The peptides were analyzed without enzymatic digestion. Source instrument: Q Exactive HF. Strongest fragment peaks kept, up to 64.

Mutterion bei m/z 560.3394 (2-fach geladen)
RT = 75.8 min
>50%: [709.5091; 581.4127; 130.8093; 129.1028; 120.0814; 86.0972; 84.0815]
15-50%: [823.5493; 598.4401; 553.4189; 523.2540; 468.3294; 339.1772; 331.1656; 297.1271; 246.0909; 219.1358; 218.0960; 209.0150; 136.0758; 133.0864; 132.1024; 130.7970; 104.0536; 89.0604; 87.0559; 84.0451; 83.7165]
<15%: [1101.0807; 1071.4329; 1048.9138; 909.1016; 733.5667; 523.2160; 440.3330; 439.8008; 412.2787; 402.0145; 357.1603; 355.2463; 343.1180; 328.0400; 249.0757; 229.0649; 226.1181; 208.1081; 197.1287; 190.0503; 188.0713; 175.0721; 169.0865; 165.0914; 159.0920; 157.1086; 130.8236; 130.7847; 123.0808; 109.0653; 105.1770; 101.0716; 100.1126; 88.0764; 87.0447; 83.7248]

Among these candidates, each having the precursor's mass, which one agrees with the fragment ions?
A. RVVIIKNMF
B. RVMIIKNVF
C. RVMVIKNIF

Option A.

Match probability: 99%
Fragment assignments: 84.08: Imm-K-NH3, 86.10: Imm-L/I, 87.06: Imm-N, 104.05: Imm-M, 120.08: Imm-F, 297.13: y2, 355.25: b3, 412.28: b7++, 440.33: a4, 468.33: b4, 553.42: a5, 581.41: b5, 709.51: b6, 823.55: b7